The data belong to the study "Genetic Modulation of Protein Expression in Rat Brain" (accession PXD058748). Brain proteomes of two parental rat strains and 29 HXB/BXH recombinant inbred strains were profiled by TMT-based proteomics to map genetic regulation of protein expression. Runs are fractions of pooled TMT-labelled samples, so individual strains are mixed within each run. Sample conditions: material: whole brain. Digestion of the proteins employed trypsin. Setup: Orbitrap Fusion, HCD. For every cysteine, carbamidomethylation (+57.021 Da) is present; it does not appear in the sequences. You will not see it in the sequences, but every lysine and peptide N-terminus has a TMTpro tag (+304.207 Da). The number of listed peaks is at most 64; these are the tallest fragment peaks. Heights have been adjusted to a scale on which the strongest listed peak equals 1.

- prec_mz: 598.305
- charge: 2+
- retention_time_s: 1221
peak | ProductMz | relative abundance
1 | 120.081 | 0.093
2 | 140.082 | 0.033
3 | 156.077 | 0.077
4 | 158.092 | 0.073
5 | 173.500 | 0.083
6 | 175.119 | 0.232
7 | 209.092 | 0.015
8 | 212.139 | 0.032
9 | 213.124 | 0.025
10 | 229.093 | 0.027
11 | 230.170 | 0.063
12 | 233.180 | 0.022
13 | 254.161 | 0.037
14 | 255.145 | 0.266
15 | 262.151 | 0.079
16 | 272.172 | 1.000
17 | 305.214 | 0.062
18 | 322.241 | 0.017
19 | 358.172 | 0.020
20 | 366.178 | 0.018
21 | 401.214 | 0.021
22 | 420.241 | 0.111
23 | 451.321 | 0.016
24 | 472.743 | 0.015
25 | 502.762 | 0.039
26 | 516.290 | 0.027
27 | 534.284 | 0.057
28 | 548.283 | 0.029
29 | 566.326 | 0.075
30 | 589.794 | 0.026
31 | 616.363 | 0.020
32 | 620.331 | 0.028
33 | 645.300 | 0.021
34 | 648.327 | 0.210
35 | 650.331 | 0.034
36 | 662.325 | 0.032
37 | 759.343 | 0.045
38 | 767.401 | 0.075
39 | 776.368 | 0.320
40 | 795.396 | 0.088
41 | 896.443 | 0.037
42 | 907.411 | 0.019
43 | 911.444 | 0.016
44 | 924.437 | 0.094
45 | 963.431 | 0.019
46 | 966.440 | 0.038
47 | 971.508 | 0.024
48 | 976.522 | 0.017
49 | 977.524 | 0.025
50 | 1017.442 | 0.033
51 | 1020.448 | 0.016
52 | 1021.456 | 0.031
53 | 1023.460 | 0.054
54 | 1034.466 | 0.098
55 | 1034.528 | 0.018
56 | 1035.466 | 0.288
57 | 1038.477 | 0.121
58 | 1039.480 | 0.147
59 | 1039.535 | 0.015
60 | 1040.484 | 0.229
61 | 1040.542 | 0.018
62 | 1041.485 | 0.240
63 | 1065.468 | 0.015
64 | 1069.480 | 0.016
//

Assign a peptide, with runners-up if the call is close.
DNNFEPR
Reliability: very high, 99%

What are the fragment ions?
imm F = 120.081; y1-NH3+ = 158.092; y1+ = 175.119; internal NN = 229.093; y2-H2O+ = 254.161; y2-NH3+ = 255.145; y2+ = 272.172; whole tag = 305.214; y3+ = 401.214; b1+ = 420.241; b2+ = 534.284; y4+ = 548.283; precursor-NH3++ = 589.794; a3+ = 620.331; y5-NH3+ = 645.300; b3+ = 648.327; y5+ = 662.325; y6-NH3+ = 759.343; a4+ = 767.401; y6+ = 776.368; b4+ = 795.396; a5+ = 896.443; b5-NH3+ = 907.411; b5+ = 924.437

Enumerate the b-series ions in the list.
b1, b2, b3, b4 and b5.

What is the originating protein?
Neuroendocrine convertase 1 (Pcsk1, P28840), residues 471 to 477.